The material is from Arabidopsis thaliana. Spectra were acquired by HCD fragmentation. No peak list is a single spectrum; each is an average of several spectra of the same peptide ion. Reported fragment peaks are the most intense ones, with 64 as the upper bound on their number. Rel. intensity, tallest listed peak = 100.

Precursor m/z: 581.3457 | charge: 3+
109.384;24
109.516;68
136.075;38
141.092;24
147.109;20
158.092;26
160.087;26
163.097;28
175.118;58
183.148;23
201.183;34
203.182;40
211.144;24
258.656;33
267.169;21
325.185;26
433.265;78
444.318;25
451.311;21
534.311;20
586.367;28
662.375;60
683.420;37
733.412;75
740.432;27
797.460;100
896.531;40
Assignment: (itraq8)-QTQALVGGPLVQAR (very high)
Chemical formula: C69[13C]7H132N23[15N]O22 | Theoretical neutral mass: 1741.0153 Da | Protein's organism: Arabidopsis thaliana | Order not shown by the fragments: L10-A13
Ion assignments: 175.118 -> y1, 586.367 -> y5, 683.420 -> y6, 740.432 -> y7, 797.460 -> y8, 896.531 -> y9, 433.265 -> b1, 534.311 -> b2, 662.375 -> b3, 733.412 -> b4, 158.092 -> y1-NH3, 183.148 -> internal PL-CO, 211.144 -> internal PL, 325.185 -> internal GGPL